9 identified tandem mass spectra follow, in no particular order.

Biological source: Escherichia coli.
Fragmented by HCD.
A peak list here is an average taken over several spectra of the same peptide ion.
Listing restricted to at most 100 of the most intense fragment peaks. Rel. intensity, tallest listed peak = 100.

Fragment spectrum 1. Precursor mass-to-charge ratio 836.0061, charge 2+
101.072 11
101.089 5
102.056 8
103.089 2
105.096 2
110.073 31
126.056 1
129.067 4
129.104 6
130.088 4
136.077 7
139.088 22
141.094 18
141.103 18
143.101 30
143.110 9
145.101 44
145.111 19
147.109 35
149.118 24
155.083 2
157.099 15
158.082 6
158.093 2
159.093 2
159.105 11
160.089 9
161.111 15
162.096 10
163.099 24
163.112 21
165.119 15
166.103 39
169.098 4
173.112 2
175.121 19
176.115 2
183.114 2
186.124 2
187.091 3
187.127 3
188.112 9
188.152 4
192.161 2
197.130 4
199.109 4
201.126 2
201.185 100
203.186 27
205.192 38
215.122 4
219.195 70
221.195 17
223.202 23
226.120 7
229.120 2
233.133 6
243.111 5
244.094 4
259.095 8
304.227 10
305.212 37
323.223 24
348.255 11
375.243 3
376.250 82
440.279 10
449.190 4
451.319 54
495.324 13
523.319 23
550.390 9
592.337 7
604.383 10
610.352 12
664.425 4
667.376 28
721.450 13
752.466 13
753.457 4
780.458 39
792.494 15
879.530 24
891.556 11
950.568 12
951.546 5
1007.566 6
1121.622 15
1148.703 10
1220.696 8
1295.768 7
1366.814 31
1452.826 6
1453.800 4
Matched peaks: 243.111 = internal AGN, 305.212 = whole tag, 348.255 = a(1)+, 376.250 = b(1)+, 451.319 = y(1)+, 495.324 = a(2)+, 523.319 = b(2)+, 550.390 = y(2)+, 592.337 = b(3)-H2O+, 610.352 = b(3)+, 664.425 = y(3)+, 667.376 = b(4)+, 721.450 = y(4)+, 752.466 = a(5)+, 753.457 = a(5)+ 13C, 780.458 = b(5)+, 792.494 = y(5)+, 879.530 = b(6)+, 891.556 = y(6)+, 950.568 = b(7)+, 1007.566 = b(8)+, 1121.622 = b(9)+, 1148.703 = y(9)+, 1220.696 = b(10)+, 1295.768 = y(10)+
Rank 1: [iTRAQ8plex]-AFSGIVAGNVK[iTRAQ8plex]
Match probability: 0.99
Mods: an iTRAQ 8-plex tag on the N-terminus and an iTRAQ 8-plex tag on K11 | Elemental formula: C62[13C]14H127N19[15N]2O20 | Intensity explained: 33% | Cleavages seen: 10 of 10

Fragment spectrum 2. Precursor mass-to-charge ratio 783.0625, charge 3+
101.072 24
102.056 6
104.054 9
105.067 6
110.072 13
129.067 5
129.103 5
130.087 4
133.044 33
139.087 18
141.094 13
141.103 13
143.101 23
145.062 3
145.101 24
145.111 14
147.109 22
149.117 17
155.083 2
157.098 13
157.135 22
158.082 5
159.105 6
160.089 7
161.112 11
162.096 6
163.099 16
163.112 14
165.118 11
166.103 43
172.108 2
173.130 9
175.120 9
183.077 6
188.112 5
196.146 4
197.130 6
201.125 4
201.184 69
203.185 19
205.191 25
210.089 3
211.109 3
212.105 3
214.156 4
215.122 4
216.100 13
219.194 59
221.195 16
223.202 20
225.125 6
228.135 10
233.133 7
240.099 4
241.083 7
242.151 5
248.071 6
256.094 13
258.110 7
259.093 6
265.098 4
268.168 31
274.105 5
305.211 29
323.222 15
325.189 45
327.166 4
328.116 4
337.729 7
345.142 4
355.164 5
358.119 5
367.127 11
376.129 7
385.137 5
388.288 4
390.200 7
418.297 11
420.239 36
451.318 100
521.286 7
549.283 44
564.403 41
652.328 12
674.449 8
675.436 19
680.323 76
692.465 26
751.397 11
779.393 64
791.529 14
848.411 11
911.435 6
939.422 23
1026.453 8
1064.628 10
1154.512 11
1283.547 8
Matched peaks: 101.072 = Imm-Q, 102.056 = Imm-E, 104.054 = Imm-M, 133.044 = Imm-C(cam), 256.094 = internal N[Deamidated]GT-H2O, 274.105 = internal N[Deamidated]GT, 305.211 = whole tag, 345.142 = internal SQE, 358.119 = internal C[Carbamidomethyl]SQ-H2O, 376.129 = internal C[Carbamidomethyl]SQ, 420.239 = b(1)+, 451.318 = y(1)+, 521.286 = a(2)+, 549.283 = b(2)+, 564.403 = y(2)+, 652.328 = a(3)+, 674.449 = y(3)-H2O+, 675.436 = y(3)-NH3+, 680.323 = b(3)+, 692.465 = y(3)+, 751.397 = a(4)+, 779.393 = b(4)+, 791.529 = y(4)+, 911.435 = a(5)+, 939.422 = b(5)+, 1026.453 = b(6)+, 1064.628 = y(7)+, 1154.512 = b(7)+, 1283.547 = b(8)+
Rank 1: [iTRAQ8plex]-DEMVC[Carbamidomethyl]SQEN[Deamidated]GTVQIK[iTRAQ8plex]
Match probability: 0.99
Mods: an iTRAQ 8-plex tag on the N-terminus, carbamidomethylation on C5, deamidation on N9 and an iTRAQ 8-plex tag on K15 | Elemental formula: C83[13C]14H163N25[15N]2O35S2 | Intensity explained: 44% | Cleavages seen: 12 of 14

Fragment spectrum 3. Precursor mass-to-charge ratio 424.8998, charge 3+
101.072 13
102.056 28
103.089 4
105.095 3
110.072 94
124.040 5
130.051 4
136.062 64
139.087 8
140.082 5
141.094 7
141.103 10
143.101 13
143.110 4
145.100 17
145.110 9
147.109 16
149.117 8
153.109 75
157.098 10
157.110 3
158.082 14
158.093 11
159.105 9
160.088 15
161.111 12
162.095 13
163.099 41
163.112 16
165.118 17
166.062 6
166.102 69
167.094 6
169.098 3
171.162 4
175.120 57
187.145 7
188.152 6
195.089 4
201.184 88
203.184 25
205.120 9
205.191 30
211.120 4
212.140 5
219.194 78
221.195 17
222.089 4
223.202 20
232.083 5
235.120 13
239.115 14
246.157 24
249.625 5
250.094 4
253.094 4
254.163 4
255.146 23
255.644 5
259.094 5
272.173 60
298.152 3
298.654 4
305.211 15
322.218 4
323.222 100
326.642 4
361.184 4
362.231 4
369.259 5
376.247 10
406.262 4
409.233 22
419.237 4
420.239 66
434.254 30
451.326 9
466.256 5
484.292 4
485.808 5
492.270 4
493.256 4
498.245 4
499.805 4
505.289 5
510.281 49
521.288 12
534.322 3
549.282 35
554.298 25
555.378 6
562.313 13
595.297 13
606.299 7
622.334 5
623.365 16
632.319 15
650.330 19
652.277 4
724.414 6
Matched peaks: 102.056 = Imm-E, 110.072 = Imm-H, 157.110 = y(1)-H2O+, 158.093 = y(1)-NH3+, 175.120 = y(1)+, 205.120 = y(3)++, 254.163 = y(2)-H2O+, 255.146 = y(2)-NH3+, 255.644 = y(4)++, 272.173 = y(2)+, 305.211 = whole tag, 409.233 = y(3)+, 420.239 = b(1)+, 492.270 = y(4)-H2O+, 493.256 = y(4)-NH3+, 510.281 = y(4)+, 521.288 = a(2)+, 549.282 = b(2)+, 622.334 = a(3)+, 623.365 = y(5)+, 632.319 = b(3)-H2O+, 650.330 = b(3)+, 724.414 = y(6)+
Rank 1: [iTRAQ8plex]-DETLTHPR
Match probability: 0.99
Mods: an iTRAQ 8-plex tag on the N-terminus | Elemental formula: C47[13C]7H89N16[15N]O18 | Intensity explained: 33% | Cleavages seen: 7 of 7

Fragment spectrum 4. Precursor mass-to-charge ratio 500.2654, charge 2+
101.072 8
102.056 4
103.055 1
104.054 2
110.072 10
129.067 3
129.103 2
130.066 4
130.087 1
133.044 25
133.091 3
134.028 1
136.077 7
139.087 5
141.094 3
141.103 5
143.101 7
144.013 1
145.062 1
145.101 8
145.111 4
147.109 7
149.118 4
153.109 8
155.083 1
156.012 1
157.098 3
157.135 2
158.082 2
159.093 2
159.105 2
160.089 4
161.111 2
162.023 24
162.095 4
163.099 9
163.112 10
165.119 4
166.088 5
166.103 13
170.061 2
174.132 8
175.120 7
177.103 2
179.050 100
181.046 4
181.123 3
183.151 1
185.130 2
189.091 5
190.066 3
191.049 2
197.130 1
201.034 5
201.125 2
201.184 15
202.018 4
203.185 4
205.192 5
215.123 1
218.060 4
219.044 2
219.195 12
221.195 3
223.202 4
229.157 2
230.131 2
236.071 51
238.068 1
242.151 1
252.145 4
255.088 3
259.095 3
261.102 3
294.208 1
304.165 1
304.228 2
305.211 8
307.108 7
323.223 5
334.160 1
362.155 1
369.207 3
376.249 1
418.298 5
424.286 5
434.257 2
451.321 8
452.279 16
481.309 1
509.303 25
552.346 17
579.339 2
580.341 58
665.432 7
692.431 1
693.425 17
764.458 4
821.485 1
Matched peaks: 101.072 = internal GA-CO, 129.067 = internal GA, 133.044 = Imm-C(cam), 157.135 = internal AI-CO, 179.050 = y(1)+, 185.130 = internal AI, 218.060 = y(2)-H2O+, 236.071 = y(2)+, 242.151 = internal GAI, 305.211 = whole tag, 307.108 = y(3)+, 424.286 = a(1)+, 452.279 = b(1)+, 481.309 = a(2)+, 509.303 = b(2)+, 552.346 = a(3)+, 580.341 = b(3)+, 665.432 = a(4)+, 693.425 = b(4)+, 764.458 = b(5)+, 821.485 = b(6)+
Rank 1: [iTRAQ8plex]-FGAIAGC[Carbamidomethyl]
Match probability: 0.99
Mods: an iTRAQ 8-plex tag on the N-terminus and carbamidomethylation on C7 | Elemental formula: C37[13C]7H70N11[15N]O12S | Intensity explained: 53% | Cleavages seen: 6 of 6

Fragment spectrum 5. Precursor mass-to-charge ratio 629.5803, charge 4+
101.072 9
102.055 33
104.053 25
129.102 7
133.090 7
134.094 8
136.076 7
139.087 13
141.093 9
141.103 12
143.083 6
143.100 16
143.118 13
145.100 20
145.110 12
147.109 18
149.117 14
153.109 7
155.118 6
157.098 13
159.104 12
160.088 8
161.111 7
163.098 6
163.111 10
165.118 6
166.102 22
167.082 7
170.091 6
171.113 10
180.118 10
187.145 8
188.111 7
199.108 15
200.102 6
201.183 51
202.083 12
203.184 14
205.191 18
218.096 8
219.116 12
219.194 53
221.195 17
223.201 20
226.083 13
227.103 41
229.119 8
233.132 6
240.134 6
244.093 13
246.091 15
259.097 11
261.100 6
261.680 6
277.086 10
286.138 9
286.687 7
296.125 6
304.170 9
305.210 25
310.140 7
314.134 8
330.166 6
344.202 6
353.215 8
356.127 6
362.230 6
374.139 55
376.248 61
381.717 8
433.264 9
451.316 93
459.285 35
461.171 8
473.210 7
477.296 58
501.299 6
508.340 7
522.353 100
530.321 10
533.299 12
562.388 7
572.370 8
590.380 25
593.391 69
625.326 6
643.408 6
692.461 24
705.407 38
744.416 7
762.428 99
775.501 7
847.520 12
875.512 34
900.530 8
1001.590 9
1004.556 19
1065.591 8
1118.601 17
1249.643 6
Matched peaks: 102.055 = Imm-E, 104.053 = Imm-M, 143.083 = internal AA, 143.118 = internal GL-CO, 171.113 = internal GL, 199.108 = internal PE-CO, 202.083 = internal NS, 218.096 = internal NM-CO, 226.083 = internal EN-H2O, 227.103 = internal PE, 229.119 = internal ID, 244.093 = internal EN, 246.091 = internal NM, 261.680 = y(2)++, 277.086 = internal EM[Oxidation], 286.138 = internal IDG, 296.125 = internal SPE-H2O, 305.210 = whole tag, 314.134 = internal SPE, 330.166 = internal TID, 356.127 = internal PEM[Oxidation]-H2O, 374.139 = internal PEM[Oxidation], 376.248 = b(1)+, 451.316 = y(1)+, 459.285 = b(2)-H2O+, 461.171 = internal SPEM[Oxidation], 473.210 = internal PEM[Oxidation]V, 477.296 = b(2)+, 501.299 = y(7)-CH4SO++, 522.353 = y(2)+, 533.299 = y(7)++, 562.388 = a(3)+, 572.370 = b(3)-H2O+, 590.380 = b(3)+, 593.391 = y(3)+, 625.326 = prec-NH3++++, 692.461 = y(4)+, 705.407 = b(4)+, 744.416 = b(5)-H2O+, 762.428 = b(5)+, 775.501 = y(5)-CH4SO+, 847.520 = a(6)+, 875.512 = b(6)+, 1001.590 = y(7)-CH4SO+, 1004.556 = b(7)+, 1065.591 = y(7)+, 1118.601 = b(8)+, 1249.643 = b(9)+
Rank 1: [iTRAQ8plex]-ATIDGLENMNSPEM[Oxidation]VAAK[iTRAQ8plex]
Match probability: 0.98
Mods: an iTRAQ 8-plex tag on the N-terminus, oxidation on M14 and an iTRAQ 8-plex tag on K18 | Elemental formula: C92[13C]14H179N27[15N]2O36S2 | Intensity explained: 65% | Cleavages seen: 14 of 17

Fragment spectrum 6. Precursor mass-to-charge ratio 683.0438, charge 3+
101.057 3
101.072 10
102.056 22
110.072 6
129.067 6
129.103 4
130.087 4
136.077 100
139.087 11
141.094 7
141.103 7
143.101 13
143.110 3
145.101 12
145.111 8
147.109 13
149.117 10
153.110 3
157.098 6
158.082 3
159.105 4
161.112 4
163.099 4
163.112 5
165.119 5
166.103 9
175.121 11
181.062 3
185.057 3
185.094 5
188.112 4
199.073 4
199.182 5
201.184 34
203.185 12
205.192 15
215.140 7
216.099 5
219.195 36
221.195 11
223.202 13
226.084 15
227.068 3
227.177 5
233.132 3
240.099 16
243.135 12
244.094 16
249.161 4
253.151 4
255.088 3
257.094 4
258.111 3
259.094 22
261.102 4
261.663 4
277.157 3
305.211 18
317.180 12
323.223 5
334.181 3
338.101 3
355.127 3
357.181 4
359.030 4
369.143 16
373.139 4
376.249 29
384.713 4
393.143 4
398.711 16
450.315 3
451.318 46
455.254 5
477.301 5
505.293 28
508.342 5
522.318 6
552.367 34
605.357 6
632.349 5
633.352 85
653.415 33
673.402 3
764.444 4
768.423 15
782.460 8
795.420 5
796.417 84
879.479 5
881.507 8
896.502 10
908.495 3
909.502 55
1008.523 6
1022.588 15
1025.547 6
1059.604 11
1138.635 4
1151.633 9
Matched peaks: 101.072 = Imm-Q, 102.056 = Imm-E, 136.077 = Imm-Y, 199.182 = internal LL-CO, 215.140 = internal LE-CO, 216.099 = internal EN-CO, 226.084 = internal EN-H2O, 227.177 = internal LL, 240.099 = internal EQ-H2O, 243.135 = internal LE, 244.094 = internal EN, 249.161 = internal YL-CO, 258.111 = internal EQ, 277.157 = internal YL, 305.211 = whole tag, 355.127 = internal ENE-H2O, 357.181 = internal LEN, 373.139 = internal ENE, 376.249 = b(1)+, 451.318 = y(1)+, 477.301 = a(2)+, 505.293 = b(2)+, 552.367 = y(2)+, 605.357 = a(3)+, 633.352 = b(3)+, 653.415 = y(3)+, 764.444 = y(4)-H2O+, 768.423 = a(4)+, 782.460 = y(4)+, 796.417 = b(4)+, 879.479 = y(5)-NH3+, 881.507 = a(5)+, 896.502 = y(5)+, 909.502 = b(5)+, 1008.523 = y(6)-NH3+, 1022.588 = b(6)+, 1025.547 = y(6)+, 1138.635 = y(7)+, 1151.633 = b(7)+
Rank 1: [iTRAQ8plex]-AEQYLLENETTK[iTRAQ8plex]
Match probability: 0.99
Mods: an iTRAQ 8-plex tag on the N-terminus and an iTRAQ 8-plex tag on K12 | Elemental formula: C76[13C]14H147N21[15N]2O30 | Intensity explained: 62% | Cleavages seen: 11 of 11

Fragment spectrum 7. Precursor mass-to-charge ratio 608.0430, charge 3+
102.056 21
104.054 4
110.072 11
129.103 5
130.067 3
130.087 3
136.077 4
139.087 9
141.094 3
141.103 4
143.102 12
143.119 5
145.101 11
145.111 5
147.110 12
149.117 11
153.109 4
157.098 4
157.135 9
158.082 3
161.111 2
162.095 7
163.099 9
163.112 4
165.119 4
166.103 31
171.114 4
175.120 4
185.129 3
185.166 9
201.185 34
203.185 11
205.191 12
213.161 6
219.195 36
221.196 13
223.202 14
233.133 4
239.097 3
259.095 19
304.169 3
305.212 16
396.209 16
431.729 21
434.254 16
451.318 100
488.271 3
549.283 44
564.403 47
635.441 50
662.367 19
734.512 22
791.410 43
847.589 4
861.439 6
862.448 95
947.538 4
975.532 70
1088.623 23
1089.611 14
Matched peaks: 102.056 = Imm-E, 143.119 = internal VA-CO, 157.135 = internal AL-CO, 171.114 = internal VA, 185.129 = internal AL, 185.166 = internal LV-CO, 213.161 = internal LV, 305.212 = whole tag, 434.254 = b(1)+, 451.318 = y(1)+, 549.283 = b(2)+, 564.403 = y(2)+, 635.441 = y(3)+, 662.367 = b(3)+, 734.512 = y(4)+, 791.410 = b(4)+, 847.589 = y(5)+, 862.448 = b(5)+, 947.538 = a(6)+, 975.532 = b(6)+, 1088.623 = b(7)+, 1089.611 = b(7)+ 13C
Rank 1: [iTRAQ8plex]-EN[Deamidated]LEALLVALK[iTRAQ8plex]
Match probability: 0.99
Mods: an iTRAQ 8-plex tag on the N-terminus, deamidation on N2 and an iTRAQ 8-plex tag on K11 | Elemental formula: C69[13C]14H144N18[15N]2O24 | Intensity explained: 63% | Cleavages seen: 10 of 10

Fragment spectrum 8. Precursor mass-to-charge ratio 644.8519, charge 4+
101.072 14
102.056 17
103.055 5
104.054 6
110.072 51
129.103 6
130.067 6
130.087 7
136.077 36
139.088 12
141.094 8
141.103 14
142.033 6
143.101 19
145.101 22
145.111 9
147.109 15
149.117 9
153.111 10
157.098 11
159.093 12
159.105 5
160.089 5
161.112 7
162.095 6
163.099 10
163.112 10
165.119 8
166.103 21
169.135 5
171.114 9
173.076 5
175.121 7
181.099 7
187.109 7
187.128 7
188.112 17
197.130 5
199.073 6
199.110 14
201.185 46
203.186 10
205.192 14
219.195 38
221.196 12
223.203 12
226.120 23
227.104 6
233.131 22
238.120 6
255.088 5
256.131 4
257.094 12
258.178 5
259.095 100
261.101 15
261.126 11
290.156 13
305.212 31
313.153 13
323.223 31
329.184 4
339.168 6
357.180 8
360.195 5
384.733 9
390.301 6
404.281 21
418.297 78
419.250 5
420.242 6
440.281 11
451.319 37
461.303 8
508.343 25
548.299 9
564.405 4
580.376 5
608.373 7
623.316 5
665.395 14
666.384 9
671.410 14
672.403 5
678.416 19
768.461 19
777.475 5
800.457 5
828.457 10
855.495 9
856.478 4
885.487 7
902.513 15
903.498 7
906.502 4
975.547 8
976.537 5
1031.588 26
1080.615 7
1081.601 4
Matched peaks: 101.072 = Imm-Q, 102.056 = Imm-E, 136.077 = Imm-Y, 238.120 = internal PTG-H2O, 256.131 = internal PTG, 305.212 = whole tag, 313.153 = internal PQS, 357.180 = internal PTGT, 360.195 = internal PYV, 384.733 = y(4)++, 390.301 = a(1)+, 418.297 = b(1)+, 419.250 = y(5)-H2O++, 451.319 = y(1)+, 508.343 = y(2)+, 671.410 = y(3)+, 672.403 = y(3)+ 13C, 678.416 = b(3)+, 768.461 = y(4)+, 777.475 = b(4)+, 855.495 = y(5)+, 975.547 = b(6)-H2O+, 976.537 = b(6)-H2O+ 13C, 1080.615 = y(7)+, 1081.601 = y(7)+ 13C
Rank 1: [iTRAQ8plex]-IPYVESFPTGTPQSPYGK[iTRAQ8plex]
Match probability: 0.99
Mods: an iTRAQ 8-plex tag on the N-terminus and an iTRAQ 8-plex tag on K18 | Elemental formula: C106[13C]14H182N26[15N]2O34 | Intensity explained: 29% | Cleavages seen: 9 of 17

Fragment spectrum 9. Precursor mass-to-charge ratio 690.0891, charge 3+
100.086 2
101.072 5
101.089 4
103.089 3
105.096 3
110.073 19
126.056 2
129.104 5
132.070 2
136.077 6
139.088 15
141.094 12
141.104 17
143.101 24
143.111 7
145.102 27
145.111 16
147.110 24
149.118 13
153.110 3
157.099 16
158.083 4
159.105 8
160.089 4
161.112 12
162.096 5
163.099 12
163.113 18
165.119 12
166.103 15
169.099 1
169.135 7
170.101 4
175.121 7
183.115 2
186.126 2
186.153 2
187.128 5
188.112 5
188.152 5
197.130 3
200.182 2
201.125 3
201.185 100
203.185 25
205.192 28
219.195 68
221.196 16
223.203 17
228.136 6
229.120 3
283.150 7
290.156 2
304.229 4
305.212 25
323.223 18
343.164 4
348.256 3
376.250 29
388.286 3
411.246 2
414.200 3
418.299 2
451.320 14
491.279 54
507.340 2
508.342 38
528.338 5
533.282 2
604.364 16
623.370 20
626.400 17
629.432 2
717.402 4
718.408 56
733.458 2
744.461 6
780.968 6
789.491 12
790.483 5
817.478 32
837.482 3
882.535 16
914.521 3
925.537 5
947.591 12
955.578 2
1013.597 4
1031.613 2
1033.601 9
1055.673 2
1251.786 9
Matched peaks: 305.212 = whole tag, 343.164 = internal DLN, 348.256 = a(1)+, 376.250 = b(1)+, 451.320 = y(1)+, 491.279 = b(2)+, 508.342 = y(2)+, 528.338 = y(4)++, 604.364 = b(3)+, 623.370 = y(3)+, 626.400 = y(6)++, 629.432 = internal PVK[iTRAQ8plex], 718.408 = b(4)+, 744.461 = internal PVK[iTRAQ8plex]D, 780.968 = b(9)++, 789.491 = y(9)++, 817.478 = b(5)+, 914.521 = b(6)+, 1013.597 = b(7)+, 1055.673 = y(4)+, 1251.786 = y(6)+
Rank 1: [iTRAQ8plex]-ADLNVPVK[iTRAQ8plex]DGK[iTRAQ8plex]
Match probability: 0.99
Mods: an iTRAQ 8-plex tag on the N-terminus, an iTRAQ 8-plex tag on K8 and an iTRAQ 8-plex tag on K11 | Elemental formula: C71[13C]21H158N23[15N]3O26 | Intensity explained: 33% | Cleavages seen: 10 of 10